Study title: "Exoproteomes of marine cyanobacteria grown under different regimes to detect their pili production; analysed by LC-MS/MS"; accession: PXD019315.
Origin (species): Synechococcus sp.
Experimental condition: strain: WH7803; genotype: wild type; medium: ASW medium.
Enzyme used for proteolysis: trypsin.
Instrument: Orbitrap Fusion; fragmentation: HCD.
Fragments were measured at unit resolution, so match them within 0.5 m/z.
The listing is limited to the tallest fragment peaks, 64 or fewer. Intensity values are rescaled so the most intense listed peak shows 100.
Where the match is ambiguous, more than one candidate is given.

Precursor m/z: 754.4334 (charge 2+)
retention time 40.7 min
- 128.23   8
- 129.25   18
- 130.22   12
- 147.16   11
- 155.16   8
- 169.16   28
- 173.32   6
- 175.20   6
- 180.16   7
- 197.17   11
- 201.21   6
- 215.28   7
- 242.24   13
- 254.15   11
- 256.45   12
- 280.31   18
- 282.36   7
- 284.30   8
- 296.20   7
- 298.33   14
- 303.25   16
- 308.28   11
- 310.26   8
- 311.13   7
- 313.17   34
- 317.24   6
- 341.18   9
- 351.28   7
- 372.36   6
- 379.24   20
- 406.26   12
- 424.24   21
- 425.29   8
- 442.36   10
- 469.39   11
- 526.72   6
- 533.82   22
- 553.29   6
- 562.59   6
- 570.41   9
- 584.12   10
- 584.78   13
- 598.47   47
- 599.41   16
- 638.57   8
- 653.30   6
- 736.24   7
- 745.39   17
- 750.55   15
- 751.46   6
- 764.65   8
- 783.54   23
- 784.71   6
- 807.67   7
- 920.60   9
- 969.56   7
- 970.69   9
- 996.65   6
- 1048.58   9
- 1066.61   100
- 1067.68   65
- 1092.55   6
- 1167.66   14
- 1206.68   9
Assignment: SGPVTPWGKPALGLK
How sure: 0.99
Formula: C71H114N18O18
Monoisotopic mass: 1506.8558 Da
Explained intensity: 51%
Cleavages seen: 7 of 14
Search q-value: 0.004
Precursor neutral mass: 1506.852 Da
Order not shown by the fragments: S1-V4, G8-K9, P10-L12, G13-L14
Ions assigned: 1066.61 (y10) | 1067.68 (y10 M+1) | 598.47 (y6) | 313.17 (a4) | 783.54 (y8) | 533.82 (y10^2+) | 424.24 (b5-18) | 129.25 (y1-18) | 745.39 (precursor-18^2+) | 599.41 (y6 M+1) | 1167.66 (y11) | 242.24 (b3 or y2-18) | 147.16 (y1) | 442.36 (b5) | 341.18 (b4) | 425.29 (b5-18 M+1) | 969.56 (y9) | 317.24 (y3) | 784.71 (y8 M+1)